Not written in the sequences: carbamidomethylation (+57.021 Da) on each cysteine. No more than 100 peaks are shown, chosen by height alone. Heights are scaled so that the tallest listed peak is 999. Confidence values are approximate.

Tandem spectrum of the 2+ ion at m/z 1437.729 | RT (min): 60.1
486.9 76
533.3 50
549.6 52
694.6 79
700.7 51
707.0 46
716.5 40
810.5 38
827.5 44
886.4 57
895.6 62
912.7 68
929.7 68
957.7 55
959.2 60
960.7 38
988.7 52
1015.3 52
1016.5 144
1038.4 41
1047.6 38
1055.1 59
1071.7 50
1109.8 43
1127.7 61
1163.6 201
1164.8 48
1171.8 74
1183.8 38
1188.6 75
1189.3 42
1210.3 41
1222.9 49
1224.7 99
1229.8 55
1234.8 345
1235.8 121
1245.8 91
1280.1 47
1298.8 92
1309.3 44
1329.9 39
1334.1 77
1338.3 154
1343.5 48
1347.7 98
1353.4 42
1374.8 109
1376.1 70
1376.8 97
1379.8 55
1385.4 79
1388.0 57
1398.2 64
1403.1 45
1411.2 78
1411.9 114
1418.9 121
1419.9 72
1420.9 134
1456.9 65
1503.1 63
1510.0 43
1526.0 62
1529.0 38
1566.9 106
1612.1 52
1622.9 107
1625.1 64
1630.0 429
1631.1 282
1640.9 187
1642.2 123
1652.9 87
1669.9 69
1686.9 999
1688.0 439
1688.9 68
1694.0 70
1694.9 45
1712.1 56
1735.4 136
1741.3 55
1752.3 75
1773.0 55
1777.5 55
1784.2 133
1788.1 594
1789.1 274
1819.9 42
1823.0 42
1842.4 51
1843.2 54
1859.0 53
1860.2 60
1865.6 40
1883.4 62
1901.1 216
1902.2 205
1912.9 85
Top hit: AELNGLNDFLTGPNAIAFSTEDVVAPAK
ID confidence: 90%
Modifications: none
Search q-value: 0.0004
Source protein: Large ribosomal subunit protein uL10 (rplJ, P42923)
Protein positions: 67-94
Taxon: Bacillus subtilis
Neutral mass: 2873.443 Da
Peptide ends: one end was not made by the enzyme
Peak assignments:
827.5 → b_8
929.7 → y_9
1016.5 → y_10
1163.6 → y_11
1164.8 → y_11 isotope
1171.8 → b_11-NH3
1188.6 → b_11
1234.8 → y_12
1235.8 → y_12 isotope
1245.8 → b_12
1347.7 → y_13
1418.9 → y_14
1419.9 → y_14 isotope
1456.9 → b_14
1622.9 → b_16-H2O
1630.0 → y_16
1631.1 → y_16 isotope
1640.9 → b_16
1669.9 → y_17-NH3
1686.9 → y_17
1688.0 → y_17 isotope
1694.0 → b_17-H2O
1712.1 → b_17
1788.1 → y_18
1789.1 → y_18 isotope
1859.0 → b_18
1901.1 → y_19
1902.2 → y_19 isotope

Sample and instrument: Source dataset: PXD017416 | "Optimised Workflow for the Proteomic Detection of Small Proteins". Sampled organism(s): Bacillus subtilis subsp. subtilis str. 168. Recorded for this sample: strain: 168 trp+; material: cells (intracellular proteins); extract: Lys-C digest; method: LTQ Orbitrap Elite, CID. Method used for fragmentation: CID. Fragment m/z values are accurate only to about 0.5.